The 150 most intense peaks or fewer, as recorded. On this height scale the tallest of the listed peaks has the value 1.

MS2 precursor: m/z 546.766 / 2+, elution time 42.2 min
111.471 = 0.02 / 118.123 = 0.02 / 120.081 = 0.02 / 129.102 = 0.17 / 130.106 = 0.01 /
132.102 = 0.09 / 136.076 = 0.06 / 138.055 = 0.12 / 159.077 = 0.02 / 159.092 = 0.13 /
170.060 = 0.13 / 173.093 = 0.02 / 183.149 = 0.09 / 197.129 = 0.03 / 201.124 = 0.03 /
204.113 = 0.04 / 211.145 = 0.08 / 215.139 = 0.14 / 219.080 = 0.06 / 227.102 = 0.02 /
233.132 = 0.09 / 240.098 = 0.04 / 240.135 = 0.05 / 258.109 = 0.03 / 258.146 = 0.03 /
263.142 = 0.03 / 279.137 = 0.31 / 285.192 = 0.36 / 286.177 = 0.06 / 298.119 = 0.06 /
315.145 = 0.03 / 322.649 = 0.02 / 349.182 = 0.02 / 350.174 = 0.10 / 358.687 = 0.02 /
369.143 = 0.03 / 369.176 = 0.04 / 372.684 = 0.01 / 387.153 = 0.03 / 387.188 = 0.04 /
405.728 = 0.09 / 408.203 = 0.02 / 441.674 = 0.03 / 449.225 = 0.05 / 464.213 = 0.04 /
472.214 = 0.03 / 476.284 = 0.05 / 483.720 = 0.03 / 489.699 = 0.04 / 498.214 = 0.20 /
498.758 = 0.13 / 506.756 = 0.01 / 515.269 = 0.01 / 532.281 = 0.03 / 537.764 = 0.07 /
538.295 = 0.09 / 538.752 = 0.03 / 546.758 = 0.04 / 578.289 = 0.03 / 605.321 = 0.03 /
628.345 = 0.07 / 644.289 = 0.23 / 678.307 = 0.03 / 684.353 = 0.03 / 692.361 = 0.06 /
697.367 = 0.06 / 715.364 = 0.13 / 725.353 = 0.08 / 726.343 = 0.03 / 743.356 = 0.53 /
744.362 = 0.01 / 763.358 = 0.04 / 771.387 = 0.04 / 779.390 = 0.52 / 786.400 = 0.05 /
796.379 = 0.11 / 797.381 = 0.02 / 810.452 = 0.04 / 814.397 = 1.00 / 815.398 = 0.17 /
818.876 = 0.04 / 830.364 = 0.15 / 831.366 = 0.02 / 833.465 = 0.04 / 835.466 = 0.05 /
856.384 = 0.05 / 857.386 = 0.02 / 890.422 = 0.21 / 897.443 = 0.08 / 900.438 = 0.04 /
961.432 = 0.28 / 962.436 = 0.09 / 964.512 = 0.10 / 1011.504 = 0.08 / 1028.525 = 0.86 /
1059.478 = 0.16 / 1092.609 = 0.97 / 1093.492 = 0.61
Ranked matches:
- KEEQEVAM[Oxidation]L (0.99)
PTMs: oxidation on M8
Elemental formula: C45H77N11O18S
Theoretical neutral mass: 1091.5169 Da
Intensity explained: 36%
Bond coverage: 7 of 8
Protein match: Interferon-induced transmembrane protein 2 (IFITM2, Q01629)
Residues: 23-31
Protein's organism: Homo sapiens
Precursor neutral mass: 1091.517 Da
Assignments: b7+ at 814.397 | b6+ at 743.356 | y2+ at 279.137 | b8+ at 961.432 | b5+ at 644.289 | b7+ isotope at 815.398 | y2-CH4SO+ at 215.139 | a6+ at 715.364 | b7-H2O+ at 796.379 | y3+ at 350.174 | y1+ at 132.102 | b8+ isotope at 962.436 | b6-H2O+ at 725.353 | prec-H2O++ at 537.764 | y3-CH4SO+ at 286.177 | b2-H2O+ at 240.135 | a7+ at 786.400 | y7-CH4SO+ at 771.387 | y8-CH4SO+ at 900.438 | b3-H2O+ at 369.176 | b3+ at 387.188 | b8-H2O++ at 472.214 | internal-EEQ-H2O at 369.143 | internal-EEQ at 387.153 | y5+ at 578.289 | b2+ at 258.146 | b5++ at 322.649 | b7-H2O+ isotope at 797.381 | b6+ isotope at 744.362

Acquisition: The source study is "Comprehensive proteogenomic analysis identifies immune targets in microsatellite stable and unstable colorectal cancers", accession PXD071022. The sample derives from Homo sapiens. Experimental condition: material: primary tumor tissue (colon); clinical group: colorectal adenocarcinoma; extract: HLA class I peptides (W6/32 immunoprecipitation). Undigested sample; no protease applied. Recorded on Orbitrap Ascend.